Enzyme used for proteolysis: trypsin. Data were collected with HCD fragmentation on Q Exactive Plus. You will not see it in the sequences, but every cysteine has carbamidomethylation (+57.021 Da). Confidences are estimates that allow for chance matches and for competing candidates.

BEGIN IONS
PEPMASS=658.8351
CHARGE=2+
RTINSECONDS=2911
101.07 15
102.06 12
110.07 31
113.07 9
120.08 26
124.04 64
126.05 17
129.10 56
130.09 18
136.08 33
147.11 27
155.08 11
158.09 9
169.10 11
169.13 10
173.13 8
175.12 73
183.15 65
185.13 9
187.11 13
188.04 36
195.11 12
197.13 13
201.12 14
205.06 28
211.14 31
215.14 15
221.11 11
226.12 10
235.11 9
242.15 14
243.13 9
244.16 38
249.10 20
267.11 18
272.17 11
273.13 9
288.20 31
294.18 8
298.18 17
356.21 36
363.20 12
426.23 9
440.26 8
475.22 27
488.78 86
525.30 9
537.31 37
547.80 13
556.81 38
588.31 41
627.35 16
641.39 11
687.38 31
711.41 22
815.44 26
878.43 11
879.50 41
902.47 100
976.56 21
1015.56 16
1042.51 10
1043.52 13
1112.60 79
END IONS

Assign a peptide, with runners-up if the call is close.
{"GM(+15.99)PLSQVIANDR": "99%"}

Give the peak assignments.
902.47 y8 | 1112.60 y10 | 175.12 y1 | 588.31 y5 | 556.81 y10++ | 687.38 y6 | 205.06 b2 | 475.22 y4 | 815.44 y7 | 298.18 internal-PLS | 1015.56 y9 | 101.07 immonium Q | 547.80 y10-H2O++ | 525.30 internal-PLSQV | 158.09 y1-NH3 | 426.23 internal-PLSQ

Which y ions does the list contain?
y1, y4, y5, y6, y7, y8, y9 and y10.

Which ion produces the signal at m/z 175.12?
mz=175.12; ion=y1; description=the last residue (R), charge 1+

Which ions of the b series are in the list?
b2.

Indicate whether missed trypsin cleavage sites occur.
No site was missed.